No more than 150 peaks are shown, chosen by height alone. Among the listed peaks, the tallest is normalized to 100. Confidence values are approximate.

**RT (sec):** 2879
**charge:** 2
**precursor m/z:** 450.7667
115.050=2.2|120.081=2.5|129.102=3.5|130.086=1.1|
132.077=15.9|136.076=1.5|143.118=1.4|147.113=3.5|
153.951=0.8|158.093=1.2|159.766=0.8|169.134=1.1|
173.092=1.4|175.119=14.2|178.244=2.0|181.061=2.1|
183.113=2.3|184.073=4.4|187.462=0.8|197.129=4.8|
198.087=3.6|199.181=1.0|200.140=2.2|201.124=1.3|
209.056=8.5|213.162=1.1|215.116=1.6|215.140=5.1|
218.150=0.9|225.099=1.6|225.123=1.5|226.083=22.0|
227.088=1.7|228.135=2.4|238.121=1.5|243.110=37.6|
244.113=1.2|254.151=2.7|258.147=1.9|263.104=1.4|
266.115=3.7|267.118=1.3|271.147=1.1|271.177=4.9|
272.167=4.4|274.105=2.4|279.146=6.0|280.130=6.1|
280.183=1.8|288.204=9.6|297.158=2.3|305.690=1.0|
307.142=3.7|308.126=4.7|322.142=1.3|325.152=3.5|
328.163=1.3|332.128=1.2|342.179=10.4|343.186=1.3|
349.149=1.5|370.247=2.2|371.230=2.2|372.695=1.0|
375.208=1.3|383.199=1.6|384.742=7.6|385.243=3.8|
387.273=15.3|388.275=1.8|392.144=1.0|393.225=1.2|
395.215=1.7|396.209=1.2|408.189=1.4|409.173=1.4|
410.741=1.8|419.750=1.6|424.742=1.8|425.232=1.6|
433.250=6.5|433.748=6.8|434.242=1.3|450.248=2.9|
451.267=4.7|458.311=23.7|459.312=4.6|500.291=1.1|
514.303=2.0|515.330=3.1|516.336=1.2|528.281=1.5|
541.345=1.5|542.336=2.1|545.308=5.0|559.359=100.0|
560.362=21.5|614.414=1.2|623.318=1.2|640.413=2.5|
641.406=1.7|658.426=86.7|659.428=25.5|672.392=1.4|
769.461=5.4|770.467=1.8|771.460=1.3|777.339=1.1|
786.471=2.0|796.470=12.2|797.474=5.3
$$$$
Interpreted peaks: y1 = 175.12, y2 = 288.20, y3 = 387.27, y4 = 458.31, y5 = 559.36, y5++ = 280.18, y6 = 658.43, b2 = 243.11, b3 = 342.18, y1-NH3 = 158.09, y2-NH3 = 271.18, y3-NH3 = 370.25, y5-H2O = 541.35, y5-NH3 = 542.34, y6-H2O = 640.41, y6-NH3 = 641.41, y7-NH3 = 769.46, y7-H2O++ = 384.74, b2-H2O = 225.10, b2-NH3 = 226.08, b3-NH3 = 325.15, a2 = 215.12, internal-TA = 173.09, internal-VT-H2O = 183.11, internal-QV-CO = 200.14, internal-VT = 201.12, internal-VI = 213.16, internal-QV = 228.14, internal-VTAV = 371.23, internal-TAVI = 385.24, b2-NH3 isotope = 227.09, b2 isotope = 244.11, y3 isotope = 388.28, y4 isotope = 459.31, y5 isotope = 560.36, y6 isotope = 659.43, y7-NH3 isotope = 770.47
Potential peptides:
1. NQVTAVIR (near certain)
Chemical formula: C38H69N13O12 | Bonds covered: 6 of 7 | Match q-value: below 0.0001 | Protein: proline--tRNA ligase (pars-1, Q22620) | Position in protein: 448-455 | Order not fixed by the main ion series: N1-Q2

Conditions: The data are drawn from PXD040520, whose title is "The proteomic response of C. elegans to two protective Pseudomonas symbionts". Sample: Caenorhabditis elegans. Recorded for this sample: material: whole body; genotype: wild type; treatment: Escherichia coli OP50 (control); time: 12 h post L4 (young adult); medium: peptone-free medium plates. Proteolysis was carried out with trypsin. Peptides were fragmented with HCD and the spectra were recorded on Orbitrap Fusion Lumos.